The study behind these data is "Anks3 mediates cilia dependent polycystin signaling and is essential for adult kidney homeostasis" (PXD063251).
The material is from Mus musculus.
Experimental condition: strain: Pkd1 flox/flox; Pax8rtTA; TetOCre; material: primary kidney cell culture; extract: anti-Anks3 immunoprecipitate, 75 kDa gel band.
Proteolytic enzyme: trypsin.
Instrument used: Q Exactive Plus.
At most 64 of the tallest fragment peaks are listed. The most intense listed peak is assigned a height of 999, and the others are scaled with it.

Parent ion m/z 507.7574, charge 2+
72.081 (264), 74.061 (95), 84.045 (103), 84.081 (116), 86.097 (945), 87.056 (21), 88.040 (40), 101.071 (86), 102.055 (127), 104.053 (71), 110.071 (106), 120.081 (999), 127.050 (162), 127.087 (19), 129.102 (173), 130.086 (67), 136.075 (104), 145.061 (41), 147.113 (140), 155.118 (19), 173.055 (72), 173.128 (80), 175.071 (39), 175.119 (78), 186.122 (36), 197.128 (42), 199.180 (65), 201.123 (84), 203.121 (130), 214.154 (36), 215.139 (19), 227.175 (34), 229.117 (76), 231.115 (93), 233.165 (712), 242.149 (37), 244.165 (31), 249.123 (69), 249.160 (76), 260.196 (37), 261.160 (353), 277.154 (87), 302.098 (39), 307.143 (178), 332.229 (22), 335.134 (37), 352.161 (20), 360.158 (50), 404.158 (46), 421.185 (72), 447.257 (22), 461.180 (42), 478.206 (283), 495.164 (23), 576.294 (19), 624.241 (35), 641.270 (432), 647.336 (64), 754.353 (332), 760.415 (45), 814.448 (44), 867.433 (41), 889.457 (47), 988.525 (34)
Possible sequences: {"FLIYGNC(+57.02)K": "99%"}
Elemental formula: C47H71N11O12S; Theoretical neutral mass: 1013.5004 Da; Share of listed intensity explained: 69%; Bond coverage: 7 of 7; Protein's organism: Mus musculus; Measured neutral mass: 1013.500 Da
Peak labels:
72.081 264 ?
74.061 95 ?
84.045 103 ?
84.081 116 immonium K-NH3
86.097 945 immonium L/I
87.056 21 immonium N
88.040 40 ?
101.071 86 ?
102.055 127 ?
104.053 71 ?
110.071 106 ?
120.081 999 immonium F
127.050 162 ?
127.087 19 ?
129.102 173 y1-H2O+
130.086 67 y1-NH3+
136.075 104 immonium Y
145.061 41 ?
147.113 140 y1+
155.118 19 ?
173.055 72 ?
173.128 80 ?
175.071 39 ?
175.119 78 ?
186.122 36 ?
197.128 42 ?
199.180 65 internal LI-CO
201.123 84 ?
203.121 130 ?
214.154 36 ?
215.139 19 ?
227.175 34 internal LI
229.117 76 ?
231.115 93 ?
233.165 712 a2+
242.149 37 ?
244.165 31 ?
249.123 69 ?
249.160 76 internal IY-CO
260.196 37 ?
261.160 353 b2+
277.154 87 internal IY
302.098 39 ?
307.143 178 y2+
332.229 22 ?
335.134 37 internal YGN
352.161 20 ?
360.158 50 ?
404.158 46 y3-NH3+
421.185 72 y3+
447.257 22 internal LIYG
461.180 42 y4-NH3+
478.206 283 y4+
495.164 23 internal YGNC(+57.02)
576.294 19 ?
624.241 35 y5-NH3+
641.270 432 y5+
647.336 64 ?
754.353 332 y6+
760.415 45 ?
814.448 44 ?
867.433 41 y7+
889.457 47 ?
988.525 34 ?